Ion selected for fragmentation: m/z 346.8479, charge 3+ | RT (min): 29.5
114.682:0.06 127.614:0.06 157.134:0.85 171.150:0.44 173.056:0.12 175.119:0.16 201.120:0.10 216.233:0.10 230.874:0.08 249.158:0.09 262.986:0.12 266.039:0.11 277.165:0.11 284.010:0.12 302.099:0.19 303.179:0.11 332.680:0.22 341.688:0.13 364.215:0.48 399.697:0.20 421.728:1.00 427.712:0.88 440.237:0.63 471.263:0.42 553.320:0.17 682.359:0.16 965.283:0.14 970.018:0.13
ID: LAGDQ[+0.9840]IHQR, probability 65%; ALGDELHQR, probability 25%
Precursor neutral mass: 1037.522 Da
Annotation (top candidate): y7^2+ = 427.712, a2 = 157.134, y3 = 440.237, int(GDQ[+0.9840]) = 302.099, y4 = 553.320, y1 = 175.119, y5 = 682.359, y5^2+ = 341.688, int(GD) = 173.056, y4^2+ = 277.165, y2 = 303.179

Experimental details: Biological source: Homo sapiens. Fragmentation = HCD.